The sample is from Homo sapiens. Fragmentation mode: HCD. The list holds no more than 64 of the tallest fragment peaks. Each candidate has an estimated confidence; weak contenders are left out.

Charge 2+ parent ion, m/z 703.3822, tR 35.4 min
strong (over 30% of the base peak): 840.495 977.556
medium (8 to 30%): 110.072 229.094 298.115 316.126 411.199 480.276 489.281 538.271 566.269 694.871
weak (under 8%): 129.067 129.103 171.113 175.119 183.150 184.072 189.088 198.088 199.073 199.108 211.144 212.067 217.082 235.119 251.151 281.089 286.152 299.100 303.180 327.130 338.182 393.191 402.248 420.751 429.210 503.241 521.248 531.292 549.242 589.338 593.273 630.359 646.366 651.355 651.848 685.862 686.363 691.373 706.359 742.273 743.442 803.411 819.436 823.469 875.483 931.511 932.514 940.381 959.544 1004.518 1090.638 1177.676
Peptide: NNSIHPLVEVQR
Estimated confidence: very strong
Modifications: none
Chemical formula: C60H100N20O19
Precursor mass error: +1.8 ppm
Intensity explained: 83%
Backbone bonds with an ion: 11 of 11
Protein match: Diphthine methyltransferase (DPH7, Q9BTV6)
Residues: 74-85
Organism: Homo sapiens
Precursor neutral mass: 1404.750 Da
Fragment matches:
175.119 y1
303.180 y2
402.248 y3
531.292 y4
630.359 y5
743.442 y6
840.495 y7
420.751 y7++
977.556 y8
489.281 y8++
1090.638 y9
1177.676 y10
589.338 y10++
646.366 y11++
229.094 b2
316.126 b3
429.210 b4
566.269 b5
875.483 b8
1004.518 b9
286.152 y2-NH3
823.469 y7-NH3
959.544 y8-H2O
480.276 y8-H2O++
212.067 b2-NH3
298.115 b3-H2O
299.100 b3-NH3
411.199 b4-H2O
549.242 b5-NH3
538.271 a5
694.871 precursor-NH3++
183.150 int. PL-CO
211.144 int. PL
235.119 int. HP
251.151 int. IH
338.182 int. SIH
110.072 imm(H)